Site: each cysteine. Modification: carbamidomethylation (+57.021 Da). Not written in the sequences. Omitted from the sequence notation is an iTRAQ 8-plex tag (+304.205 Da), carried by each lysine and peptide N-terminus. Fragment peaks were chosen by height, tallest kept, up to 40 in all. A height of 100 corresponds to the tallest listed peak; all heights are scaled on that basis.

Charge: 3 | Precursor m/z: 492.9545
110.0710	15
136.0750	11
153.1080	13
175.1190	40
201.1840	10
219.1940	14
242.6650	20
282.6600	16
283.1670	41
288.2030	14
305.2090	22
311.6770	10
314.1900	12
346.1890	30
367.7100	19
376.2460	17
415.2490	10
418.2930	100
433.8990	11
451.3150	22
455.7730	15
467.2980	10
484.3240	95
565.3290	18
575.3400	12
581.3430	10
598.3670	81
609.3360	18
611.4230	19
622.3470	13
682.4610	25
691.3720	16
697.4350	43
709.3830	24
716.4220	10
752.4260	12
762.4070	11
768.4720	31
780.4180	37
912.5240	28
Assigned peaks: 175.1190 y1 +R | 288.2030 y2 +L | 484.3240 y4 +PV | 242.6650 y4++ | 598.3670 y5 +N | 697.4350 y6 +V | 768.4720 y7 +A | 912.5240 y9 +GS | 418.2930 b1 +L | 565.3290 b2 +M[+15.9949] | 622.3470 b3 +G | 709.3830 b4 +S | 780.4180 b5 +A | 467.2980 y4-NH3 | 581.3430 y5-NH3 | 691.3720 b4-H2O | 716.4220 b5-CH4SO | 762.4070 b5-H2O | 752.4260 a5
Peptide call: LM[+15.9949]GSAVNPVLR (confidence 99%)
Molecular formula: C57[13C]7H113N18[15N]O18S
Monoisotopic mass: 1475.8437 Da
Matched intensity: 63%
Bond coverage: 9 of 10
Protein match: Isocitrate dehydrogenase (NADP(+)) (PHATRDRAFT_45017, B7FVA8)
Protein positions: 199-209
Organism: Phaeodactylum tricornutum
Observed mass: 1475.842 Da
Residues the ladder does not order: P8-V9

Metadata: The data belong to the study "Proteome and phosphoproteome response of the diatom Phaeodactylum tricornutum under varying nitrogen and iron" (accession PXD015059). Organism of origin: Phaeodactylum tricornutum. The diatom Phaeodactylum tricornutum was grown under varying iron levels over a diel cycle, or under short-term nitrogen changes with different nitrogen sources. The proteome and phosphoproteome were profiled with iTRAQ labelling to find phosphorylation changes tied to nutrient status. Recorded for this sample: material: cells. Peptides were generated by digestion with trypsin. Data were collected on LTQ Orbitrap Velos.